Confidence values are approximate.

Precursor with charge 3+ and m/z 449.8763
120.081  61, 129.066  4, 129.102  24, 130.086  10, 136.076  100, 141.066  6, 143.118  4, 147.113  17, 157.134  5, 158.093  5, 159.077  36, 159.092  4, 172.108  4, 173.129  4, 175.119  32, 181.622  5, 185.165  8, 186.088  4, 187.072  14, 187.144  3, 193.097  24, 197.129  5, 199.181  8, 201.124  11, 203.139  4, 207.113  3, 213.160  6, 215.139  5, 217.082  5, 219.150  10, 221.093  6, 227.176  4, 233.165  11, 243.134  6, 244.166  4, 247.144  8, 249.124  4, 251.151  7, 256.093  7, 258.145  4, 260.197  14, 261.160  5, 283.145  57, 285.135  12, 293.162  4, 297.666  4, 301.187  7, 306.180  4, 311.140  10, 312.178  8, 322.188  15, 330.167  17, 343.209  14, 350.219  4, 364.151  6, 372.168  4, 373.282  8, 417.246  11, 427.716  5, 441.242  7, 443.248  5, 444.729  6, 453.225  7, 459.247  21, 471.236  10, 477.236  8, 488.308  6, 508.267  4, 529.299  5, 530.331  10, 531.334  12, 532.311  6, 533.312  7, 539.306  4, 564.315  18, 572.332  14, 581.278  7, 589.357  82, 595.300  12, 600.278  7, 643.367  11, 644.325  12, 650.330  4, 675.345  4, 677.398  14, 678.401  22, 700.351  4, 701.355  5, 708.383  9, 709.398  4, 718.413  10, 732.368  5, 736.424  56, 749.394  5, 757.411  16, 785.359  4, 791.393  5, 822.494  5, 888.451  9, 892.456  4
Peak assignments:
ion	m/z
imm. F	120.08
a2	159.08
y1	175.12
y3	459.25
y6	757.41
y5^2+	322.19
b2	187.07
y4	572.33
y5	643.37
y7	888.45
y2	312.18
y10^2+	581.28
y7^2+	444.73
y1-17	158.09
Sequence: DAGSEMNALFHR (99%)
PTMs: none
Theoretical neutral mass: 1346.6037 Da
Error: +2.5 ppm
Backbone bonds with an ion: 8 of 11
Taxon: Cricetulus griseus
Order not fixed by the main ion series: D1-A2, G3-E5

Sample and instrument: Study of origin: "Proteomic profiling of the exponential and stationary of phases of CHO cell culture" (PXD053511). Material from Cricetulus griseus was analysed. The sample: strain: CHO-K1GS (non-antibody producing); material: cell pellet; medium: CD FortiCHO with 4 mM L-glutamine; treatment: cycloheximide before harvest; dose: 100 µg/ml for 5 min; time: 96 h (exponential phase). Cleavage enzyme: trypsin. Instrument = Orbitrap Eclipse; fragmentation = HCD.